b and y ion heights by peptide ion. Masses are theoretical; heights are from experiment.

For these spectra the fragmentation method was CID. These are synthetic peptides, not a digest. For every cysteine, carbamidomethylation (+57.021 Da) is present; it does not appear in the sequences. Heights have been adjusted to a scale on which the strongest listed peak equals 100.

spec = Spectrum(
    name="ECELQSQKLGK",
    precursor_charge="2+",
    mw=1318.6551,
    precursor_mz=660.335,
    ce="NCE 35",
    msms=[(204.134,22,"y2"),(290.081,13,"b2"),(317.218,49,"y3"),(394.735,5,"y7^2"),(419.123,22,"b3"),(445.313,43,"y4"),(451.277,21,"y8^2"),(502.229,3,"b8^2"),(515.798,19,"y9^2"),(532.207,16,"b4"),(558.771,11,"b9^2"),(573.372,25,"y5"),(587.282,17,"b10^2"),(595.814,100,"y10^2"),(747.298,6,"b6"),(788.462,78,"y7"),(875.356,11,"b7"),(901.547,68,"y8"),(1003.451,11,"b8"),(1030.589,44,"y9"),(1116.535,44,"b9"),(1173.557,41,"b10"),(1190.620,3,"y10")]
)

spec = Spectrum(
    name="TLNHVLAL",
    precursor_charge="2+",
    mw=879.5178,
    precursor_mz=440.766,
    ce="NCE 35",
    msms=[(132.102,16,"y1"),(203.139,42,"y2"),(215.139,7,"b2"),(276.679,4,"y5^2"),(316.223,4,"y3"),(339.700,3,"b6^2"),(375.219,27,"b7^2"),(390.242,2,"y7^2"),(415.292,3,"y4"),(466.241,3,"b4"),(565.309,8,"b5"),(666.393,25,"y6"),(678.393,84,"b6"),(749.430,100,"b7")]
)

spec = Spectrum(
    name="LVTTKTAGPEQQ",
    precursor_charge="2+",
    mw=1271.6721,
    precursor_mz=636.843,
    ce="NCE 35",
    msms=[(213.160,10,"b2"),(275.135,6,"y2"),(314.207,6,"b3"),(415.255,5,"b4"),(429.719,4,"y8^2"),(435.258,2,"b9^2"),(480.243,3,"y9^2"),(499.779,5,"b10^2"),(501.230,48,"y4"),(530.767,100,"y10^2"),(543.350,14,"b5"),(558.252,98,"y5"),(563.809,15,"b11^2"),(580.301,4,"y11^2"),(629.289,12,"y6"),(644.398,9,"b6"),(715.435,75,"b7"),(730.337,28,"y7"),(772.456,46,"b8"),(858.432,19,"y8"),(869.509,1,"b9"),(959.479,21,"y9"),(998.552,17,"b10"),(1060.527,54,"y10"),(1126.610,26,"b11")]
)

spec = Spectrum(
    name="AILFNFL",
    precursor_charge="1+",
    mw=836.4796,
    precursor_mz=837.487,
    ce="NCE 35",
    msms=[(279.170,4,"y2"),(298.213,4,"b3"),(393.213,6,"y3"),(445.281,10,"b4"),(540.282,22,"y4"),(559.324,29,"b5"),(653.366,28,"y5"),(706.392,100,"b6"),(766.450,3,"y6")]
)

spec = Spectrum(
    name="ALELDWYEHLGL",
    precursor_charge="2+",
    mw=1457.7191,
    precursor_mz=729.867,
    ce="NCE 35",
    msms=[(302.207,4,"y3"),(314.171,12,"b3"),(427.255,10,"b4"),(439.266,25,"y4"),(459.229,1,"y7^2"),(516.743,2,"y8^2"),(542.282,22,"b5"),(568.309,23,"y5"),(573.285,3,"y9^2"),(579.267,22,"b9^2"),(635.809,12,"b10^2"),(637.806,27,"y10^2"),(664.320,100,"b11^2"),(694.348,11,"y11^2"),(891.425,20,"b7"),(917.452,42,"y7"),(1020.467,20,"b8"),(1032.479,56,"y8"),(1145.563,30,"y9"),(1157.526,23,"b9"),(1270.610,14,"b10"),(1274.605,16,"y10"),(1327.632,9,"b11")]
)

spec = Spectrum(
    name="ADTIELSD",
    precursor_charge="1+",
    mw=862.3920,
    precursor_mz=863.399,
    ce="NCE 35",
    msms=[(401.203,5,"b4"),(463.203,5,"y4"),(530.246,24,"b5"),(576.288,3,"y5"),(643.330,83,"b6"),(677.335,6,"y6"),(730.362,100,"b7"),(792.362,6,"y7")]
)